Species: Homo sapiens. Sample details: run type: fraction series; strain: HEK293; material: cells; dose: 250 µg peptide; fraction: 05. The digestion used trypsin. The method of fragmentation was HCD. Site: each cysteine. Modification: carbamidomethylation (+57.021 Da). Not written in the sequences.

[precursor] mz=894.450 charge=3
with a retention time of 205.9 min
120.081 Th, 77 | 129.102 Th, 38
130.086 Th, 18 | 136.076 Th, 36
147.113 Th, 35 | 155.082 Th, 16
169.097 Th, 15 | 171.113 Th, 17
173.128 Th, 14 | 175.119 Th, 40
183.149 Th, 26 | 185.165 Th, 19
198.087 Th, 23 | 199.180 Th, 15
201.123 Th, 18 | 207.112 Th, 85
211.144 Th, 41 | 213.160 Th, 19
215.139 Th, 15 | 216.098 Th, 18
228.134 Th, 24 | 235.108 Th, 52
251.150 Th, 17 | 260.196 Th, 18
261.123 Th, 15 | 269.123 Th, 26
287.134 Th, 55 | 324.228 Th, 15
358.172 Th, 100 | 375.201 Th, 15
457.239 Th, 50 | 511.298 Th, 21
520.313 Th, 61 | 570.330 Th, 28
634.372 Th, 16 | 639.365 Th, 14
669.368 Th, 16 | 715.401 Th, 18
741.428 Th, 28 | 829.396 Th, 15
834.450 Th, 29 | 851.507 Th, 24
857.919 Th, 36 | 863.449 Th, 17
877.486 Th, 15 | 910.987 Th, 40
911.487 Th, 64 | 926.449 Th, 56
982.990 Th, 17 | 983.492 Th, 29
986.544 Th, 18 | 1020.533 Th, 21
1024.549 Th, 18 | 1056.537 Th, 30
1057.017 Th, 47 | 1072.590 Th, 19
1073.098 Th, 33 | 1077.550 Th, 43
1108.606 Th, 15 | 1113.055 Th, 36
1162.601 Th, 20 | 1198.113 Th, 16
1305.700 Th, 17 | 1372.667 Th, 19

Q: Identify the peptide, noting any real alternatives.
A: (+43.01)-ATAAVIFLHGLGDTGHGWAEAFAGIR
Est. probability: 0.99

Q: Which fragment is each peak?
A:
120.081	imm(F)
171.113	internal-AV
175.119	y(1)
185.165	internal-VI-CO
198.087	b(2)-H2O
213.160	internal-VI
216.098	b(2)
228.134	internal-GLG
251.150	internal-LH
269.123	b(3)-H2O
287.134	b(3)
358.172	b(4)
457.239	b(5)
570.330	b(6)
634.372	y(6)
829.396	y(16)++
834.450	y(8)
857.919	y(17)++
926.449	y(18)++
982.990	y(19)++
983.492	y(19)++ M+1
1020.533	y(9)
1024.549	b(10)
1056.537	y(20)++
1077.550	y(10)
1113.055	y(21)++
1162.601	y(22)++
1198.113	y(23)++
1372.667	y(13)